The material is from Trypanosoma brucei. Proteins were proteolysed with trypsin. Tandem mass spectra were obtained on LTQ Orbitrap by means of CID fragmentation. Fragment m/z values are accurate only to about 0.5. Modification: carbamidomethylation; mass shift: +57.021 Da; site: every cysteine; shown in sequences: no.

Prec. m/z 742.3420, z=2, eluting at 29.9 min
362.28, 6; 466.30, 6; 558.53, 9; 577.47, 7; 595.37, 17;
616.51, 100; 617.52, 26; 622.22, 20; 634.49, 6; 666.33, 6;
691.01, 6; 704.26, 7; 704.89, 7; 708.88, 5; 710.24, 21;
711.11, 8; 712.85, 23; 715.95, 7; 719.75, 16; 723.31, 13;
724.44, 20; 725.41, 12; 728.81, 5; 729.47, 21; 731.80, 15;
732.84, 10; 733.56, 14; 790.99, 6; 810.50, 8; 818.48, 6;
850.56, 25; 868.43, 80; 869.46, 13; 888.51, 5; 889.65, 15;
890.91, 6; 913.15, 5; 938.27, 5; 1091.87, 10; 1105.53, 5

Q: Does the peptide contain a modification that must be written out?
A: Yes. Present: acetylation on the N-terminus.

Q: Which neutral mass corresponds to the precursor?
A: 1482.669 Da; that is (m/z − 1.00728) times 2.

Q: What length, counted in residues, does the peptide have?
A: It has 14 residues.

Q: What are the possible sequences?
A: [Acetyl]-AQHSEASDPGSSLR [high, 99%]

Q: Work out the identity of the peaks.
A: 616.51 = y6+, 818.48 = y8+ +SD, 889.65 = y9+ +A, 1105.53 = y11+ +SE, 622.22 = y12++ +H, 466.30 = b4+, 595.37 = b5+ +E, 666.33 = b6+ +A, 868.43 = b8+ +SD, 362.28 = b3-NH3+, 577.47 = b5-H2O+, 850.56 = b8-H2O+, 733.56 = precursor-H2O++, 617.52 = y6+ iso1, 869.46 = b8+ iso1

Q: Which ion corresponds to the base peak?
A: m/z: 616.51 | Ion: y6+ | Description: the last 6 residues (PGSSLR), charge 1+